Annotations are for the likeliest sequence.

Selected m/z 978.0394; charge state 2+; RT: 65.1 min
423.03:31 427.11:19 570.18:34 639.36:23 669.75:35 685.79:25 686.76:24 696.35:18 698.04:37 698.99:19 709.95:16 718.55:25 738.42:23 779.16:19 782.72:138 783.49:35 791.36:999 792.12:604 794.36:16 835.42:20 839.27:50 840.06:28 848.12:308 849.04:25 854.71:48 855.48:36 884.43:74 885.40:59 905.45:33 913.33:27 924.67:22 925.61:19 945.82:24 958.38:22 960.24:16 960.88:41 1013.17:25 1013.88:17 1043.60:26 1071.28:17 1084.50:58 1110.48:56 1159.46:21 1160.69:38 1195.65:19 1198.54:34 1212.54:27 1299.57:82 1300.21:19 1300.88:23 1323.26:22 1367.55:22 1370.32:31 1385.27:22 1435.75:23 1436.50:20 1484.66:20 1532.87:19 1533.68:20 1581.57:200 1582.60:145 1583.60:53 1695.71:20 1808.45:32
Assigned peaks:
y3 +YLK: 423.03
y4 +F: 570.18
y7 +SKV: 884.43
y9 +AE: 1084.50
y10 +Q: 1212.54
y11 +S: 1299.57
y12++ +A: 685.79
y13 +N: 1484.66
y14 +P: 1581.57
y14++: 791.36
y15++ +I: 848.12
b15: 1695.71
b6-NH3: 639.36
b13-H2O: 1367.55
y14-H2O++ or y14-NH3++: 782.72
y14 iso1: 1582.60
Peptide call: FLIPNASQAESKVFYLK
Conf.: very strong
Mods: none | Formula: C93H143N21O25 | Calculated mass: 1954.0564 Da | Mass error: +4.0 ppm | Share of listed intensity explained: 54% | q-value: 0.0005 | Protein match: 14-3-3 protein zeta/delta (YWHAZ, P63104) | Organism: Homo sapiens | Neutral mass: 1954.064 Da | Order not shown by the fragments: F1-L2, A9-E10, S11-V13, L16-K17

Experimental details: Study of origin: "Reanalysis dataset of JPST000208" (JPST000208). The analysed material came from Homo sapiens. Sample conditions: material: cultured cells; health: colorectal cancer; mixed cell lines: SW480 (non-metastatic) and SW620 (metastatic). Digested with trypsin. MS used: LTQ Orbitrap Velos. Low-resolution MS/MS; allow 0.5 m/z on fragment masses.